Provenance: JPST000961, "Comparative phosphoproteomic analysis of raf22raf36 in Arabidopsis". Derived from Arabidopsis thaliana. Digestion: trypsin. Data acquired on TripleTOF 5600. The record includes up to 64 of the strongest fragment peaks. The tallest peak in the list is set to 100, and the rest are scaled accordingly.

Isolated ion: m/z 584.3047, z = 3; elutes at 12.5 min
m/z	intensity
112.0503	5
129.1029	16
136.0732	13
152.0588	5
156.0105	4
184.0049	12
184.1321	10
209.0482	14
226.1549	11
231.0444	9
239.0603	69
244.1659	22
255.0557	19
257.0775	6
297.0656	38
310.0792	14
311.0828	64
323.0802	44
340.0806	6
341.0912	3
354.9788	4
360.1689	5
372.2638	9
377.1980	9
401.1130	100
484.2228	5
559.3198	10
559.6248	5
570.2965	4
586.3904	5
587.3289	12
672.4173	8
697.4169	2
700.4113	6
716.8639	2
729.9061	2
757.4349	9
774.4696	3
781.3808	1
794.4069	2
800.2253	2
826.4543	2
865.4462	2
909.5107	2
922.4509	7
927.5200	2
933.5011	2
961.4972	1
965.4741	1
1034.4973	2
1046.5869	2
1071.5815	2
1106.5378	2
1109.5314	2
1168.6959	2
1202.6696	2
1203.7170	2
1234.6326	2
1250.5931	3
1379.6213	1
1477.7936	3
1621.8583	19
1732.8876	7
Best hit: YGRPLLGC[+305.0682]TIKPK
ID confidence: possible
Peaks accounted for: 129.1029 -> y1-H2O+, 136.0732 -> Y immonium, 226.1549 -> y2-H2O+, 244.1659 -> y2+, 360.1689 -> b3-NH3+, 372.2638 -> y3+, 377.1980 -> b3+, 570.2965 -> b5-NH3+, 586.3904 -> y5+, 587.3289 -> b5+, 672.4173 -> a6+, 700.4113 -> b6+, 757.4349 -> b7+, 794.4069 -> y12++, 1379.6213 -> b10+